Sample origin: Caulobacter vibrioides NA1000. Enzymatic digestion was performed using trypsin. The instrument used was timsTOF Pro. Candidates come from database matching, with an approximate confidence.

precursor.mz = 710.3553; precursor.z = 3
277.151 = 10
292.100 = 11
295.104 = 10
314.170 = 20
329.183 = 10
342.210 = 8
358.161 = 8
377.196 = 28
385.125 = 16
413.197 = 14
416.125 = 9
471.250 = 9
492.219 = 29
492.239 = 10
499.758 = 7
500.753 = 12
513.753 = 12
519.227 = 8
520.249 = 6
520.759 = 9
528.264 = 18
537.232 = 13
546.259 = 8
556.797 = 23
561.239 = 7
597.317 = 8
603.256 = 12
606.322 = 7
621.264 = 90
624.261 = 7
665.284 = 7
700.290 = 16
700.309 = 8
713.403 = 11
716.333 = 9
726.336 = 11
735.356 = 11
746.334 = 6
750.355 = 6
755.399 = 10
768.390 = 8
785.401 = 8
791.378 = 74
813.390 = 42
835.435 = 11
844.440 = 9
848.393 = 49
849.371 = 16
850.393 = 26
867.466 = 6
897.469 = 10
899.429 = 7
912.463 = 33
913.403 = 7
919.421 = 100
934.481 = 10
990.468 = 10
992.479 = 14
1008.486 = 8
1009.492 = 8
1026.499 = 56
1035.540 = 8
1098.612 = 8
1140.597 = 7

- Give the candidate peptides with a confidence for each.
  #1 YLGGHGDLVGGIAAGGIEDMAR [99%]

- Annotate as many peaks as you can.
  277.151 b2, 358.161 int(IED), 377.196 y3, 492.219 y4, 513.753 b11++, 528.264 b5, 603.256 y5-H2O, 621.264 y5, 700.309 b7, 716.333 y6-H2O, 791.378 y7, 813.390 b8, 848.393 y8, 912.463 b9, 919.421 y9, 990.468 y10, 1008.486 b11-H2O, 1009.492 b11-H2O 13C, 1026.499 b11